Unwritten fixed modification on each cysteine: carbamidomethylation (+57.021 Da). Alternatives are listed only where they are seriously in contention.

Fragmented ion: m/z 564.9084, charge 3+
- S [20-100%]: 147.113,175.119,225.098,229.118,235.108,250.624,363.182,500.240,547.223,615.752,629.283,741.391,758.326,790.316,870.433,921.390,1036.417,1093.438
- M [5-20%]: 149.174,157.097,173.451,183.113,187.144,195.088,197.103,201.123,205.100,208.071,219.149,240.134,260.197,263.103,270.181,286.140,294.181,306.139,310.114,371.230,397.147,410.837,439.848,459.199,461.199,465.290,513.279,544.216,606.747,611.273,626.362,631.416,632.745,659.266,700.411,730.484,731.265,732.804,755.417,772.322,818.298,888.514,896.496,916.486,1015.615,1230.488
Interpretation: LN(deam)FSHGDYEEHGMR
ID confidence: confident, 99%
Mods: deamidation on N2; Chemical formula: C72H101N21O25S; Theoretical neutral mass: 1691.6998 Da; Mass error: +2.1 ppm; Explained intensity: 66%; Cleavages seen: 12 of 13; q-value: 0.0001; From protein: Pyruvate kinase (pyk, D5RFQ4); Location: 36-49; Species: Fusobacterium nucleatum
Peak assignments:
175.119	y1
195.088	internal HG
197.103	internal SH-CO
201.123	a2
225.098	internal SH
229.118	b2
235.108	internal FS
250.624	y4++
263.103	internal N(deam)F
306.139	y5-H2O++
310.114	internal HGD
363.182	y3
397.147	internal SHGD
439.848	y11+++
461.199	y7++
500.240	y4
547.223	y9++
606.747	y10-H2O++
611.273	y5-H2O
615.752	y10++
629.283	y5
659.266	y11++
732.804	y12++
758.326	y6
772.322	b7
790.316	y13++
921.390	y7
1036.417	y8
1093.438	y9
1230.488	y10

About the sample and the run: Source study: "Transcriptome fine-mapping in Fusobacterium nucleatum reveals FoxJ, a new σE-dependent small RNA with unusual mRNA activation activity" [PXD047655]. Sample species: Fusobacterium nucleatum subsp. nucleatum ATCC 23726. Sample conditions: strain: ATCC 23726; material: cells; genome: NZ_CP028109.1. Proteolysis: trypsin. Fragmentation by HCD; spectra measured on Orbitrap Fusion.